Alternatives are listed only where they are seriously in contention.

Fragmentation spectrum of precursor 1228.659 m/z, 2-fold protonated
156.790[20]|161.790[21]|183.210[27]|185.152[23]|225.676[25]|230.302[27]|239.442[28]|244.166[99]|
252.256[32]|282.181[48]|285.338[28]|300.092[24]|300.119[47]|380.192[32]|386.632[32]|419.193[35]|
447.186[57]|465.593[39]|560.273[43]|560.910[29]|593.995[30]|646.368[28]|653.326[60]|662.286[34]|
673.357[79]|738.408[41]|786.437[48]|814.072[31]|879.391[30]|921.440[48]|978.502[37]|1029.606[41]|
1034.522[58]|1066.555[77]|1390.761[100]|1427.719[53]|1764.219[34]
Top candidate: APLAGENITQAPTYPSDFILIPK
Assignment confidence: possible
Peak labels: 1390.76 is y12, 244.17 is y2, 673.36 is internal-PSDFIL, 1066.56 is b11, 653.33 is b7, 447.19 is internal-PSDF, 1427.72 is b14, 282.18 is b3, 300.12 is internal-PSD, 560.27 is internal-PSDFI, 1029.61 is y9

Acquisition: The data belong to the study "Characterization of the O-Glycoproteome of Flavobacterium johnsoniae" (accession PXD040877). Organism of origin: Flavobacterium johnsoniae UW101. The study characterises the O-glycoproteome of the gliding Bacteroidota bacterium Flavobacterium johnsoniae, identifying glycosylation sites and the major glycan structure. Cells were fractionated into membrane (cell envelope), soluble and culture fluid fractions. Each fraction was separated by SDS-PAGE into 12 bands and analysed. Conditions of this sample: strain: UW101; extract: SDS-PAGE gel bands, trypsin digest. Proteolysis was carried out with trypsin. Data were collected on Orbitrap Fusion Lumos.